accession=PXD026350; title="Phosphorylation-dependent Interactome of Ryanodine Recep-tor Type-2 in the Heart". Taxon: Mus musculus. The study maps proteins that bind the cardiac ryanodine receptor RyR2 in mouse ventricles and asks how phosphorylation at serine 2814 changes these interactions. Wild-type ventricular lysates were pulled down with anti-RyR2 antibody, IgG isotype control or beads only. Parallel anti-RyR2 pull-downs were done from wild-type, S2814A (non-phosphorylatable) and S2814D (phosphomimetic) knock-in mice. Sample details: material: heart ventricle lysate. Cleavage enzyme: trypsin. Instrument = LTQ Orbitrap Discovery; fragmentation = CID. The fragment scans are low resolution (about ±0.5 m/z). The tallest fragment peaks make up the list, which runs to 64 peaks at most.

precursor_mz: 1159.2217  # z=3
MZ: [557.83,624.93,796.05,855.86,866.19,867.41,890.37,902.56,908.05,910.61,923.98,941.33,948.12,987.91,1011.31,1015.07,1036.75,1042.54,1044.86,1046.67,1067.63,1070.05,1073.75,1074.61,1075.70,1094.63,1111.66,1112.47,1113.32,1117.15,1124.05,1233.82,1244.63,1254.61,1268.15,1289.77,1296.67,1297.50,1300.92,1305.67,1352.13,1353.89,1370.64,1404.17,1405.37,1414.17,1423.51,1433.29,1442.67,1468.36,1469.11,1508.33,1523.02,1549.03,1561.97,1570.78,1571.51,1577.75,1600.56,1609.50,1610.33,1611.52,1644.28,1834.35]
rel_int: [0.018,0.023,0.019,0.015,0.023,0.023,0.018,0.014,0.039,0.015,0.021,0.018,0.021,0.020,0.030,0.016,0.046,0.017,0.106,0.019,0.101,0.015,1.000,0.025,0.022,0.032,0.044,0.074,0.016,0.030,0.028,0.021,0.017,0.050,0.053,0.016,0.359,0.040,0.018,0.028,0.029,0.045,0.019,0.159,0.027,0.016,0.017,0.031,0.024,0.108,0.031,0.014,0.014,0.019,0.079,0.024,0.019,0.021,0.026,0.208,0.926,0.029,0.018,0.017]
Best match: (cam)-SLPSVETLGC(cam)TSVIC(cam)SDKTGTLTTNQM(ox)SVC(cam)R [likely, 65%] or something else [long shot, 35%]
Identified fragments:
y16^2 908.05
y8 1011.31
y18^2 1044.86
y29^3 1073.75
y9 1112.47
y9 iso1 1113.32
b21-H2O^2 1117.15
y22^2 1268.15
y23^2 1296.67
y26^2 1468.36
y29^2 1609.50